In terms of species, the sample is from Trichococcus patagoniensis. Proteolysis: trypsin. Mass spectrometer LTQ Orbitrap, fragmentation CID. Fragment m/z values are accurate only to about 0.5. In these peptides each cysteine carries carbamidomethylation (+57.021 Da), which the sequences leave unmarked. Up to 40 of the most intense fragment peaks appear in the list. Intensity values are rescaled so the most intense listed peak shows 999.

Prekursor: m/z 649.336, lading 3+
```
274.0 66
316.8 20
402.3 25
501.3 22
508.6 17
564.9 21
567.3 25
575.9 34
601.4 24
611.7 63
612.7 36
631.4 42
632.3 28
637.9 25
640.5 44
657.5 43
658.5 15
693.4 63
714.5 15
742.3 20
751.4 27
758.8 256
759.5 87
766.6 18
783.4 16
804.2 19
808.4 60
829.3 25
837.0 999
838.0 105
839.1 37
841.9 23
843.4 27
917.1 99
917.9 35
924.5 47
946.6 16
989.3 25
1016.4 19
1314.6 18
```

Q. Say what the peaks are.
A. y16(2+) = 837.0, y14(2+) = 758.8, y17(2+) = 917.1, b2 = 274.0, y17(3+) = 611.7, y13(2+) = 693.4, y15(2+) = 808.4, y7 = 829.3, y5 = 601.4, y10(2+) = 564.9, y12 = 1314.6

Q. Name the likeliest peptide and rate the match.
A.
1. LCGVMAGELGEDINLAKR [0.99]

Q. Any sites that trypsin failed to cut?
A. Cleavage did not occur after K17; the total is 1.

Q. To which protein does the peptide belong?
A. Ribonuclease Y (rny, A0A2T5ILG4), residues 345 to 362.

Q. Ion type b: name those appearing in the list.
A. b2.